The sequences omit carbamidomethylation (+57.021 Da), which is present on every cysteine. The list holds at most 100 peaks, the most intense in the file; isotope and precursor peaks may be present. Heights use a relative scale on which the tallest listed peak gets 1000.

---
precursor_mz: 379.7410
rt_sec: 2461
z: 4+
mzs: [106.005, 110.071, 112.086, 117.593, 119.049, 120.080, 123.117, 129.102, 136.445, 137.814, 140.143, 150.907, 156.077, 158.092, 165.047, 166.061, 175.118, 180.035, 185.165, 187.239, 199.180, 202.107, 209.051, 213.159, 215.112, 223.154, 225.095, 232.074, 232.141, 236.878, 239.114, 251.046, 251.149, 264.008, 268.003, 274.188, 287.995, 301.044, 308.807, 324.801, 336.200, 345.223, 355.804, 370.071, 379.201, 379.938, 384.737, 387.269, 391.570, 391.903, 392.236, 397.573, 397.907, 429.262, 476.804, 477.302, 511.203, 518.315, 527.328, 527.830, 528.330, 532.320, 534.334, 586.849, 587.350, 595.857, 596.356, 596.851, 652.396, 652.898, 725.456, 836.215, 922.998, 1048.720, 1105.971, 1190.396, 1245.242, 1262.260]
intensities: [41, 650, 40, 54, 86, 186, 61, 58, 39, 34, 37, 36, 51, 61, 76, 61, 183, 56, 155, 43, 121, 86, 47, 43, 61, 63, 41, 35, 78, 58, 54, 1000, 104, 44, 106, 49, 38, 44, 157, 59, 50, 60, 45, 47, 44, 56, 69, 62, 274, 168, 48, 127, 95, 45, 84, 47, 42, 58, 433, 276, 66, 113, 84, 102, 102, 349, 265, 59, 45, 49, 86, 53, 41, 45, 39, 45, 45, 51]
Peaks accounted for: 175.12 = y1, 232.14 = y2, 345.22 = y3, 725.46 = y7, 476.80 = y9²⁺, 527.33 = y10²⁺, 595.86 = y11²⁺, 397.57 = y11³⁺, 652.40 = y12²⁺, 213.16 = b2, 158.09 = y1-NH3, 215.11 = y2-NH3, 586.85 = y11-H2O²⁺, 185.17 = a2, 110.07 = imm(H), 112.09 = imm(R-NH3), 397.91 = y11³⁺ M+1, 477.30 = y9²⁺ M+1, 527.83 = y10²⁺ M+1, 528.33 = y10²⁺ M+2, 587.35 = y11-H2O²⁺ M+1, 596.36 = y11²⁺ M+1, 652.90 = y12²⁺ M+1
Call: VIIHTARPGIIIGR - high
Theoretical neutral mass: 1514.9409 Da; Precursor error: -4.0 ppm; Cleavages seen: 8 of 13; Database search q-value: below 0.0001; Taxon: Nitrospira moscoviensis

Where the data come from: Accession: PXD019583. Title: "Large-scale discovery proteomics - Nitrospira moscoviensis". Species: Nitrospira moscoviensis. Sample details: run type: fraction series; strain: M-1; genome: NZ_CP011801.1; material: cells; medium: NOB mineral salts medium with nitrite; setting: membrane bioreactor, steady state; extract: soluble protein fraction, high pH reversed-phase fractionated; fraction: high pH fraction 8. Enzymatic digestion was performed using trypsin. For these measurements the instrument was Q Exactive.